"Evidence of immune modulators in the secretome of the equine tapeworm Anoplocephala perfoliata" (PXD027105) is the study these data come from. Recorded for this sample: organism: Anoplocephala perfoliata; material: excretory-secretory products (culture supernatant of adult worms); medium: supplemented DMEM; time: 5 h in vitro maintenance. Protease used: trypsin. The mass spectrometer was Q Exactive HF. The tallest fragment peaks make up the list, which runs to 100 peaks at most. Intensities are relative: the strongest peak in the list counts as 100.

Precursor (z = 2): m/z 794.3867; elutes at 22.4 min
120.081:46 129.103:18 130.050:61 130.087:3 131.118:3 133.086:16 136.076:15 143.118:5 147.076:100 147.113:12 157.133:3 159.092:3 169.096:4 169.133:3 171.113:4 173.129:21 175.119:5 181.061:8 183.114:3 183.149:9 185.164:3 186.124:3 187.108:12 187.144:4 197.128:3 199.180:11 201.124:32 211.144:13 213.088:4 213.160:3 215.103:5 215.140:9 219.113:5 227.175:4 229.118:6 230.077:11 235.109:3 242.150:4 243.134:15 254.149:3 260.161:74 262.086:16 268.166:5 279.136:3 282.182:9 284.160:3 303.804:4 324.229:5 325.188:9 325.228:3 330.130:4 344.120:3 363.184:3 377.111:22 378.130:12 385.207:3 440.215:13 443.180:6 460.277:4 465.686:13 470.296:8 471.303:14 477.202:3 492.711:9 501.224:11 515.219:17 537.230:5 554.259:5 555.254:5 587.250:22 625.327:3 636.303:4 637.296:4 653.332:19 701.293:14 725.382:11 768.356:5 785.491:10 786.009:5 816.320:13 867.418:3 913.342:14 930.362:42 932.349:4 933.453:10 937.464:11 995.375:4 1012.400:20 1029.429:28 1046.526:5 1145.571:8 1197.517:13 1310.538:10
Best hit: NM(ox)DPLNDNVVSLLQ (confident)
Modifications: oxidation on M2
Elemental formula: C66H110N18O25S
Precursor mass error: -1.4 ppm
Share of listed intensity explained: 58%
Backbone bonds with an ion: 10 of 13
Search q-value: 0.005
Termini: one end was not made by the enzyme
Order taken from the database: N1-M2, P4-L5, S11-L12
Peaks accounted for: 130.050 -> y1-NH3; 147.076 -> y1; 169.096 -> int. VS-H2O; 173.129 -> int. SL-CO; 183.114 -> int. SL-H2O; 183.149 -> int. PL-CO; 187.108 -> int. VS; 199.180 -> int. LL-CO; 201.124 -> int. SL; 211.144 -> int. PL; 213.088 -> int. DP; 227.175 -> int. LL; 230.077 -> int. ND; 242.150 -> y2-H2O; 243.134 -> y2-NH3; 260.161 -> y2; 262.086 -> b2; 325.188 -> int. PLN; 344.120 -> int. NDN; 377.111 -> b3; 440.215 -> int. DPLN; 460.277 -> y4; 554.259 -> int. PLNDN; 587.250 -> b5; 637.296 -> b6-CH4SO; 701.293 -> b6; 816.320 -> b7; 913.342 -> b8-NH3; 930.362 -> b8; 1012.400 -> b9-NH3; 1029.429 -> b9; 1197.517 -> b11-H2O